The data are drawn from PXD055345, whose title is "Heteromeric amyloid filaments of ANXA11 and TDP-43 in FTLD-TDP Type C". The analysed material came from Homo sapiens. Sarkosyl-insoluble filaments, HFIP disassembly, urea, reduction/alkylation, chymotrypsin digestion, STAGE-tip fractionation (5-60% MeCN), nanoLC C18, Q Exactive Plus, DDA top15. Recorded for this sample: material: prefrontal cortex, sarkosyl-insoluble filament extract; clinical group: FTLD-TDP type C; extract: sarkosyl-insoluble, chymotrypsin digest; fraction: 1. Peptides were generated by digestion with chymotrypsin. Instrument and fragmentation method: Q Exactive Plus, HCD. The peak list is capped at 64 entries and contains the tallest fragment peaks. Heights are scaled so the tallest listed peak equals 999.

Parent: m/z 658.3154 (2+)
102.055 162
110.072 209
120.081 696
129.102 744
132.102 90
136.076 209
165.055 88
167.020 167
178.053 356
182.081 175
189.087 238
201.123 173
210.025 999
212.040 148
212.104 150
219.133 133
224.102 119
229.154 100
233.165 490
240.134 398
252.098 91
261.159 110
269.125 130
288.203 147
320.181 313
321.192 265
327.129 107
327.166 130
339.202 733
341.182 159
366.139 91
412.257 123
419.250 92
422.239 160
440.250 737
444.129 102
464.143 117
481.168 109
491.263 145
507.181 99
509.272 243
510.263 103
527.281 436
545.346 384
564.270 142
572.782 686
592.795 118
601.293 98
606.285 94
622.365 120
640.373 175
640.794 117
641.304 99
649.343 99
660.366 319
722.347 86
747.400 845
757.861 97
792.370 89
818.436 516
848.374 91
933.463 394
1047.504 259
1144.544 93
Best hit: NGPNDASDGTVRL [secure, 99%]
Calculated mass: 1314.6164 Da
Matched intensity: 26%
Cleavages seen: 9 of 12
Organism: Homo sapiens
Cleavage: one end was not made by the enzyme
Peak assignments:
102.055 162 n/a
110.072 209 n/a
120.081 696 n/a
129.102 744 n/a
132.102 90 y1
136.076 209 n/a
165.055 88 n/a
167.020 167 n/a
178.053 356 n/a
182.081 175 n/a
189.087 238 n/a
201.123 173 n/a
210.025 999 n/a
212.040 148 n/a
212.104 150 n/a
219.133 133 n/a
224.102 119 n/a
229.154 100 n/a
233.165 490 n/a
240.134 398 n/a
252.098 91 b3-NH3
261.159 110 n/a
269.125 130 b3
288.203 147 y2
320.181 313 n/a
321.192 265 n/a
327.129 107 int PND
327.166 130 n/a
339.202 733 n/a
341.182 159 n/a
366.139 91 b4-NH3
412.257 123 n/a
419.250 92 n/a
422.239 160 n/a
440.250 737 n/a
444.129 102 n/a
464.143 117 n/a
481.168 109 b5-NH3
491.263 145 n/a
507.181 99 n/a
509.272 243 n/a
510.263 103 n/a
527.281 436 n/a
545.346 384 n/a
564.270 142 y11-NH3++
572.782 686 y11++
592.795 118 n/a
601.293 98 y12++
606.285 94 n/a
622.365 120 n/a
640.373 175 n/a
640.794 117 n/a
641.304 99 n/a
649.343 99 n/a
660.366 319 y6
722.347 86 n/a
747.400 845 y7
757.861 97 n/a
792.370 89 n/a
818.436 516 y8
848.374 91 n/a
933.463 394 y9
1047.504 259 y10
1144.544 93 n/a